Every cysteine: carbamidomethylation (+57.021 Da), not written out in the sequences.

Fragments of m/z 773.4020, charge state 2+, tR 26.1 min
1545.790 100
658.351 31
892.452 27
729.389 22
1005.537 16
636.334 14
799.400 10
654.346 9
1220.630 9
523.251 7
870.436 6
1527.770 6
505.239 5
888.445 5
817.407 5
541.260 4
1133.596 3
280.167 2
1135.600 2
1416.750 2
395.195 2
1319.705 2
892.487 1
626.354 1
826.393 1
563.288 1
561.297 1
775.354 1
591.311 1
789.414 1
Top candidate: EPVSQLYAPGETVR 99%
Calculated monoisotopic mass: 1544.7835 Da | Explained intensity: 93% | Bonds covered: 9 of 13 | Observed mass: 1544.789 Da | Order not shown by the fragments: G10-R14
Marked peaks: 395.195: b4-H2O, 523.251: b5-H2O, 541.260: b5, 561.297: y5, 626.354: a6, 636.334: b6-H2O, 654.346: b6, 658.351: y6, 729.389: y7, 789.414: a7, 799.400: b7-H2O, 817.407: b7, 870.436: b8-H2O, 888.445: b8, 892.452: y8, 1005.537: y9, 1133.596: y10, 1220.630: y11, 1319.705: y12, 1416.750: y13, 1545.790: p

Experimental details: Recorded for this sample: organism: Oncorhynchus mykiss. The digest was prepared with trypsin. The peptides were measured on timsTOF Pro.